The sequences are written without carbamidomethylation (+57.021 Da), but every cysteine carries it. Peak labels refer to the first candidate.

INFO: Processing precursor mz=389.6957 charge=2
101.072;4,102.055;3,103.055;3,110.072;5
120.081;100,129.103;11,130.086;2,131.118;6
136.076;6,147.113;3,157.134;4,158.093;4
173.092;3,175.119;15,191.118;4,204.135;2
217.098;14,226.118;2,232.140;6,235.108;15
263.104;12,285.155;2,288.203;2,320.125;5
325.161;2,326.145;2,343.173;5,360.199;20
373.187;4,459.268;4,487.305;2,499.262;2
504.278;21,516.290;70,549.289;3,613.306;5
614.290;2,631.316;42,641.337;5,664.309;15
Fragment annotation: immonium F (120.081); y(5) (516.290); y(6) (631.316); y(3) (360.199); a(2) (235.108); y(1) (175.119); b(2) (263.104); y(2) (232.140); y(6)-H2O (613.306); b(3) (320.125); y(3)-NH3 (343.173); y(4) (459.268); y(1)-NH3 (158.093); immonium Q (101.072); y(6)-NH3 (614.290); y(5)-NH3 (499.262); int GVQ (285.155)
Hits:
1) FDGVQGR (firm)
Modifications: none | Elemental formula: C33H51N11O11 | Matched intensity: 72% | Bond coverage: 6 of 6 | Source protein: Uncharacterized protein (Tb11.01.8770, Q380Y7) | Protein positions: 713-719 | Order taken from the database: none

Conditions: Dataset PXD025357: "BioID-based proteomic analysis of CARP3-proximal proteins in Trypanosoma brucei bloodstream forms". In terms of species, the sample is from Trypanosoma brucei. Experimental condition: material: cells; time: bloodstream form. Digestion was done with trypsin. Instrument of acquisition: Q Exactive. Fragment m/z values are singly charged equivalents where a charge could be assigned, and as recorded otherwise.